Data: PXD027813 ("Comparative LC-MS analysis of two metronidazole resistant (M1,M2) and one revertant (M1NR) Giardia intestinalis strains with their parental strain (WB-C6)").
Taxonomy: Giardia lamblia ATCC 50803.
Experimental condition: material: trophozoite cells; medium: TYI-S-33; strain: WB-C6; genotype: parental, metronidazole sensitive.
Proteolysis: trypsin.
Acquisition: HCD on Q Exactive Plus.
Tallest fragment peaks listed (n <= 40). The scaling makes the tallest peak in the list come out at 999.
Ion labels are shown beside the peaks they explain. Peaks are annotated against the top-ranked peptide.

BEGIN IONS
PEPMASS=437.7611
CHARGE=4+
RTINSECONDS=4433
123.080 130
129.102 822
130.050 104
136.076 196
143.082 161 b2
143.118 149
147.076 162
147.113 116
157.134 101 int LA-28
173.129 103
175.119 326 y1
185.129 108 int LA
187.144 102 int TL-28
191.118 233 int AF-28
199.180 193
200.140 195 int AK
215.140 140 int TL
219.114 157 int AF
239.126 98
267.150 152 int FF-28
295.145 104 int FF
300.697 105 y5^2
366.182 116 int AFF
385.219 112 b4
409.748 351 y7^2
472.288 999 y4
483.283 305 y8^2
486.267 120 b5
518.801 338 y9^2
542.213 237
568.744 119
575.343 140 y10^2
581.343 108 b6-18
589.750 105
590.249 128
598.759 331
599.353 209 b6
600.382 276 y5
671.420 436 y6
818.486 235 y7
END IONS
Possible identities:
1. AANKTLLAFFAKPSLR (prob. 0.99)
Modified residues: none | Theoretical neutral mass: 1747.0145 Da | Precursor mass error: +0.5 ppm | Matched intensity: 65% | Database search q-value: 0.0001 | Residues the ladder does not order: N3-K4, P13-L15